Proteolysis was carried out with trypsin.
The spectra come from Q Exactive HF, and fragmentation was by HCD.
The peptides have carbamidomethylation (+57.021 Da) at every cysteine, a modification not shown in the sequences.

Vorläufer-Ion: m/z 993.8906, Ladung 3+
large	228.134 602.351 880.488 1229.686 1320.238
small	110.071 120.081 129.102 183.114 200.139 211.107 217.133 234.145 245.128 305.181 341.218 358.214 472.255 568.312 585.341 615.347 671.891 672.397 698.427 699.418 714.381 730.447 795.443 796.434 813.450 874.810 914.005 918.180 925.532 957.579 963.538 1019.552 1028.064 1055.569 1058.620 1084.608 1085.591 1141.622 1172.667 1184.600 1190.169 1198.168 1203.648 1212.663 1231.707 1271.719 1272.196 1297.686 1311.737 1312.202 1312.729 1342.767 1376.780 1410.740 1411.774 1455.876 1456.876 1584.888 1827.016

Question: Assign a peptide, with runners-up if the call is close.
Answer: INLPFLNLEVNQELIGNTNIKPTVASK
Certainty: 99%

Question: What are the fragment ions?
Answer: {"F immonium": 120.081, "y1-H2O": 129.102, "a2": 200.139, "b2-NH3": 211.107, "PF-CO internal": 217.133, "b2": 228.134, "y2": 234.145, "PF internal": 245.128, "y3": 305.181, "b3": 341.218, "LPF internal": 358.214, "NLPF internal": 472.255, "b5-NH3": 568.312, "b5": 585.341, "y6": 602.351, "y12++": 615.347, "y13++": 671.891, "y13++ 13C": 672.397, "b6": 698.427, "PFLNLE internal": 714.381, "y7": 730.447, "b7-NH3": 795.443, "y24+++": 880.488, "y17++": 914.005, "y25+++": 918.180, "y9": 957.579, "y18++": 963.538, "y19-NH3++": 1019.552, "y19++": 1028.064, "y10": 1058.620, "y20++": 1084.608, "y21++": 1141.622, "y11": 1172.667, "y22++": 1198.168, "y12-NH3": 1212.663, "y12": 1229.686, "y23++": 1271.719, "y24++": 1320.238, "y13": 1342.767, "y25++": 1376.780, "y14": 1455.876, "y14 13C": 1456.876, "y15": 1584.888, "y17": 1827.016}